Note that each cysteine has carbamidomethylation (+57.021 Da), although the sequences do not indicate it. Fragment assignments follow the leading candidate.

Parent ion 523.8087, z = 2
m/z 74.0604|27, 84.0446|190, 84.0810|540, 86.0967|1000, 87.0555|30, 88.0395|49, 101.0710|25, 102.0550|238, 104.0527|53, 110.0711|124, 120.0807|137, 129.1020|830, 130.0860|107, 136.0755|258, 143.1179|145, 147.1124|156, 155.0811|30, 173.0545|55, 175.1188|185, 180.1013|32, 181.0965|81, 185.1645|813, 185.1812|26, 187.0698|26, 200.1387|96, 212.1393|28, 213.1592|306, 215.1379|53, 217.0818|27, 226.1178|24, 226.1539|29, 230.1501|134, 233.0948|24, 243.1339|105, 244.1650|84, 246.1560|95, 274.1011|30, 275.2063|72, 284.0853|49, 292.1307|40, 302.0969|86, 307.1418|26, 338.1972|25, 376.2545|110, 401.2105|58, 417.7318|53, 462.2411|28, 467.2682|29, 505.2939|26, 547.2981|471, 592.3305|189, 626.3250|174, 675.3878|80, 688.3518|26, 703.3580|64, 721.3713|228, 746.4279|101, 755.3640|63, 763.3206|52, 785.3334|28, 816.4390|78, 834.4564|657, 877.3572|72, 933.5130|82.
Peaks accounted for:
147.11 → y1
275.21 → y2
376.25 → y3
505.29 → y4
592.33 → y5
721.37 → y6
834.46 → y7
417.73 → y7 2+
933.51 → y8
467.27 → y8 2+
213.16 → b2
129.10 → y1-H2O
130.09 → y1-NH3
703.36 → y6-H2O
816.44 → y7-H2O
185.16 → a2
212.14 → int(TK-H2O)
215.14 → int(LE-CO)
217.08 → int(ES)
230.15 → int(TK)
243.13 → int(LE)
74.06 → T immonium
84.04 → E-H2O immonium
84.08 → K-NH3 immonium
86.10 → L/I immonium
102.06 → E immonium
Putative peptide: LVLESETKK - 0.99
Modifications: none
Monoisotopic mass: 1045.6019 Da
Bond coverage: 8 of 8
Precursor neutral mass: 1045.603 Da

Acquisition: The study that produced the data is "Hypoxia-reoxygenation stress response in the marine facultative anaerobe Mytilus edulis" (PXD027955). Sample origin: Mytilus edulis. Recorded for this sample: material: digestive gland mitochondria; extract: phosphoprotein enrichment; treatment: hypoxia-reoxygenation (10 min anoxia, 15 min reoxygenation). The peptides come from proteins digested with trypsin. Instrument = Q Exactive.